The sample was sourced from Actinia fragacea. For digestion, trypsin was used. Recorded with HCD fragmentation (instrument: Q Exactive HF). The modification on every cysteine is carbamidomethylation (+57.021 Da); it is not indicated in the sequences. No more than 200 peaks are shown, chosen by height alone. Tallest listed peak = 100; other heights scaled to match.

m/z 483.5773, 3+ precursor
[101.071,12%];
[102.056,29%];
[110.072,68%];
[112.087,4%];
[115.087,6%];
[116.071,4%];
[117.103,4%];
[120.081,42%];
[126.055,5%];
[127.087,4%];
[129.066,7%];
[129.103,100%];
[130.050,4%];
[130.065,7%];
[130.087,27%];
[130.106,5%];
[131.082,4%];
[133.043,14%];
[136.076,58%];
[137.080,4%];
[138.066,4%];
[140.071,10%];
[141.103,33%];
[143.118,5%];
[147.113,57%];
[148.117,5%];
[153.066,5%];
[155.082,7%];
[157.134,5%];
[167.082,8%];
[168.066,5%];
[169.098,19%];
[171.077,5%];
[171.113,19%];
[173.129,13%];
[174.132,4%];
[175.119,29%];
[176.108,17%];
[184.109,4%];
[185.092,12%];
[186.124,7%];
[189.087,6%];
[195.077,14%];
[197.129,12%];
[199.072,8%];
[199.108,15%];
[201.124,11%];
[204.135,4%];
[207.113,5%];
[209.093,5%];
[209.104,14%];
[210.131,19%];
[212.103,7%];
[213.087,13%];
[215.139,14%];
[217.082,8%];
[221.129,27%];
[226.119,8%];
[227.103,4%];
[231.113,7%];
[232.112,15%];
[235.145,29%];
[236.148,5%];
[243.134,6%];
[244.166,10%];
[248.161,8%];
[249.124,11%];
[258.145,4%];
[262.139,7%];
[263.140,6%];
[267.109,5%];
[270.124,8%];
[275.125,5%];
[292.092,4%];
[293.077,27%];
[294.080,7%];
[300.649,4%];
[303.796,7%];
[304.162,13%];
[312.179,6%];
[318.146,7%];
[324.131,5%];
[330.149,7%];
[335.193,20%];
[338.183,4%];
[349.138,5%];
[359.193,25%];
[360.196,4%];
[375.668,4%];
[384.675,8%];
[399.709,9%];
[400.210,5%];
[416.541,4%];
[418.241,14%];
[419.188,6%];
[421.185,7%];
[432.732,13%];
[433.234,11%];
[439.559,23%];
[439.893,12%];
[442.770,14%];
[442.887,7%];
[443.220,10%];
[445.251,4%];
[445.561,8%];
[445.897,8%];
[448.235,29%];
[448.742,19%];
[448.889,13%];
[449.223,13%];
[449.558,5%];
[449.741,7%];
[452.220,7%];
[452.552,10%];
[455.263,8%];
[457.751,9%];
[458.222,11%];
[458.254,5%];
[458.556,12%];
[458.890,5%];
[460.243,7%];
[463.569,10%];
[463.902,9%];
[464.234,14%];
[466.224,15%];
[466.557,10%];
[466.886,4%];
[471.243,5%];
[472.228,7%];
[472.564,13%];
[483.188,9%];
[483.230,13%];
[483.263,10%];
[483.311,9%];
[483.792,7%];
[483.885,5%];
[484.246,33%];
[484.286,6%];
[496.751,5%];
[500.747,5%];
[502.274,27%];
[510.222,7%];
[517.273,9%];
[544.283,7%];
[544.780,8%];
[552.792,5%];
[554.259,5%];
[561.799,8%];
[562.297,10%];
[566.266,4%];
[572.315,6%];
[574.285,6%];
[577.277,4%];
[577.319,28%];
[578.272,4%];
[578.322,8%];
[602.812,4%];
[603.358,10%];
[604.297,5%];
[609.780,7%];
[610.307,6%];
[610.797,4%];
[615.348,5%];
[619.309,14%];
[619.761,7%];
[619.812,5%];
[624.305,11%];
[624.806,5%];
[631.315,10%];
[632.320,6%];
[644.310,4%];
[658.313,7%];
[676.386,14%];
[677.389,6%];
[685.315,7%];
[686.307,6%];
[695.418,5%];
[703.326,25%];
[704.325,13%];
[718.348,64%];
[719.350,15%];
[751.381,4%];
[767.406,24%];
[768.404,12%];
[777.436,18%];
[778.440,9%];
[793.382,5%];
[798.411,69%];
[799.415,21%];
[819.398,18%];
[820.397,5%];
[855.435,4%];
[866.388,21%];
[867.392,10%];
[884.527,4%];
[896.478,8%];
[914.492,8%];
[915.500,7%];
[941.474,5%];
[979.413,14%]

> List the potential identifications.
NPDAHHTVLESTK
ID confidence: almost certain

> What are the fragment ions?
147.11 y1; 248.16 y2; 335.19 y3; 464.23 y4; 577.32 y5; 676.39 y6; 777.44 y7; 914.49 y8; 457.75 y8++; 561.80 y10++; 619.31 y11++; 445.56 y12+++; 212.10 b2; 129.10 y1-H2O; 130.09 y1-NH3; 116.07 y2-NH3++; 896.48 y8-H2O; 517.27 y9-H2O++; 552.79 y10-H2O++; 610.31 y11-H2O++; 610.80 y11-NH3++; 195.08 b2-NH3; 184.11 a2; 102.06 immonium E; 110.07 immonium H; 148.12 y1 iso1; 445.90 y12+++ iso1; 458.25 y8++ iso1; 562.30 y10++ iso1; 578.32 y5 iso1; 619.81 y11++ iso1; 677.39 y6 iso1; 778.44 y7 iso1; 915.50 y8 iso1
Likely co-fragmented peptide: FTSEGAAQR (2+), giving 175.12 y1; 249.12 b2; 445.25 y4; 502.27 y5; 631.32 y6; 718.35 y7; 819.40 y8